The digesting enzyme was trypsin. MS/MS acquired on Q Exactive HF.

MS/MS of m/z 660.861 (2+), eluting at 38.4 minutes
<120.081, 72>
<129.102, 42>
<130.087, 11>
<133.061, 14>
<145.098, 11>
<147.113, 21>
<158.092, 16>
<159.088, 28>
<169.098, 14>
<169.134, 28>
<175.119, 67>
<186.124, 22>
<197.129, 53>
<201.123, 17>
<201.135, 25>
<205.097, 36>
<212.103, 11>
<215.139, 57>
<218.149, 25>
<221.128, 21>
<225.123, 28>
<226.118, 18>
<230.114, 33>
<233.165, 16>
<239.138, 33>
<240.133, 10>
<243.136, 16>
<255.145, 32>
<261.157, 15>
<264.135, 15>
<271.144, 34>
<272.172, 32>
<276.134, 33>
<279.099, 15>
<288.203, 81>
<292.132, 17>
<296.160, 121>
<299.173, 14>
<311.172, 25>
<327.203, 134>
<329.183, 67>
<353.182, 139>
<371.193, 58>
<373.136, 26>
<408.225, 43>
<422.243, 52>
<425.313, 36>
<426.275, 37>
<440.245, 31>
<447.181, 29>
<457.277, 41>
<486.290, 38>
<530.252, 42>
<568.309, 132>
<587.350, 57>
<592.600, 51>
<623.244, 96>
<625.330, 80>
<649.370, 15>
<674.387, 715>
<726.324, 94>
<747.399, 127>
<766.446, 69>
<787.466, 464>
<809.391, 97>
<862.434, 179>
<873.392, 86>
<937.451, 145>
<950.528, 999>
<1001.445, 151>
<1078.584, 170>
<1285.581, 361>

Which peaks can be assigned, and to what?
175.119  y1
272.172  y2
587.350  y5
674.387  y6
787.466  y7
950.528  y8
1078.584  y9
243.136  b2
371.193  b3
158.092  y1-17
255.145  y2-17
329.183  y6-17^2
225.123  b2-18
353.182  b3-18
215.139  a2
201.123  int. IS
264.135  int. QY-28
292.132  int. QY

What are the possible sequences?
ELQYISTTLPR
Estimated probability: 0.99
Further peaks fit a co-eluting peptide: ATFGAFGNM[Oxidation]FNK/2 at m/z 660.81, with y1 147.113, y2 261.157, y3 408.225, y6 726.324, y7 873.392, y9 1001.445